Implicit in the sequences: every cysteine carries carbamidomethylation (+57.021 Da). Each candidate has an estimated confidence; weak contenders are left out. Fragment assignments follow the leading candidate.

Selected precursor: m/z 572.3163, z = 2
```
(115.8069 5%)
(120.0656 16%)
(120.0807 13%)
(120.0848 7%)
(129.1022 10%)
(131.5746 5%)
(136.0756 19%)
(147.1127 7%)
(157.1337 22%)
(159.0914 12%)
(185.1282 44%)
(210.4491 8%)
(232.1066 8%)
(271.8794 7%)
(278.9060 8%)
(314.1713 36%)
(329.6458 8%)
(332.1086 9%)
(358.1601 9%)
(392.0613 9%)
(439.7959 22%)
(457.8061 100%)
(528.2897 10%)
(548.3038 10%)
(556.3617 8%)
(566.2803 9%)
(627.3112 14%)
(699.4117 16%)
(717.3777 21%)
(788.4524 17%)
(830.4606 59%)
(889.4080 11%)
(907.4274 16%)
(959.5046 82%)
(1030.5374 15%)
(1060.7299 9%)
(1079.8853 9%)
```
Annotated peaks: 147.1127 y(1), 717.3777 y(6), 830.4606 y(7), 959.5046 y(8), 1030.5374 y(9), 185.1282 b(2), 314.1713 b(3), 129.1022 y(1)-18, 157.1337 a(2)
Call: LAELEEALQK, 90%
Molecular formula: C50H86N12O18
Precursor error: -0.2 ppm
Matched intensity: 43%
Bonds covered: 5 of 9
Stretches of unproven order: E5-Q9

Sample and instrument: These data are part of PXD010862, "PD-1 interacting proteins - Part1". Species: Mus musculus. Sample conditions: material: CD4+ effector T cells; extract: Strep-Tactin affinity purification of PD-1 complexes. Peptides were produced with trypsin as the protease. Spectrometer: Orbitrap Fusion Lumos. Processing: isotope clusters collapsed and converted to charge 1; other peaks left as measured.